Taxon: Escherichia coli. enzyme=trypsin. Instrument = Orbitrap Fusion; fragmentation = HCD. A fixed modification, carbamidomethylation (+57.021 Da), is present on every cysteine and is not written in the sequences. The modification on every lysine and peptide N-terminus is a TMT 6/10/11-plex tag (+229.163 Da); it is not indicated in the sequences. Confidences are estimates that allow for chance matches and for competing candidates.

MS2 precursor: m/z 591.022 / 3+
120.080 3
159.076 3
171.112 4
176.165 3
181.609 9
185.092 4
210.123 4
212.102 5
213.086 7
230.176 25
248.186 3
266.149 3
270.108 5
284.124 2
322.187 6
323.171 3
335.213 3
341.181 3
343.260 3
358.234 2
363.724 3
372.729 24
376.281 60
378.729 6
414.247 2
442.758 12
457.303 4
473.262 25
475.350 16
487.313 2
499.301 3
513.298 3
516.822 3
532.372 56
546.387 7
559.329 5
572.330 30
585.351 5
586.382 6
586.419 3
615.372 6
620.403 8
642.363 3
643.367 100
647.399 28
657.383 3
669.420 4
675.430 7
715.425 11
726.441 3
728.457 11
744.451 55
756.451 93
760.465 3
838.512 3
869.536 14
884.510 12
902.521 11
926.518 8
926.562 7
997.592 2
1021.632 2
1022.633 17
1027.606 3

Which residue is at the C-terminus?
That is lysine (K).

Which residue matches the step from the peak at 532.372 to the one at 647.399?
Spacing 115.027 -> aspartate (D), residue mass 115.027.

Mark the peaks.
y1 376.281, y2 475.350, y3 532.372, y4 647.399, y5 744.451, y5²⁺ 372.729, y7 902.521, b2 358.234, b3 473.262, b4 572.330, b5 643.367, b6 756.451, b7 869.536, b8 926.562, b9 1027.606, y5-H2O 726.441, y5-H2O²⁺ 363.724, y6-H2O²⁺ 414.247, y7-H2O 884.510, y7-H2O²⁺ 442.758, y8-H2O 997.592, y8-H2O²⁺ 499.301, a5 615.372, a6 728.457, precursor-NH3³⁺ 585.351, internal-GT 159.076

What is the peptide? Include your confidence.
GADVALIGTPDGVK (very strong)

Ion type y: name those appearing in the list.
y1, y2, y3, y4, y5 and y7.

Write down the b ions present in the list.
b2, b3, b4, b5, b6, b7, b8 and b9.

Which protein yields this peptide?
Ribose-5-phosphate isomerase A (rpiA, P0A7Z2), residues 202 to 215.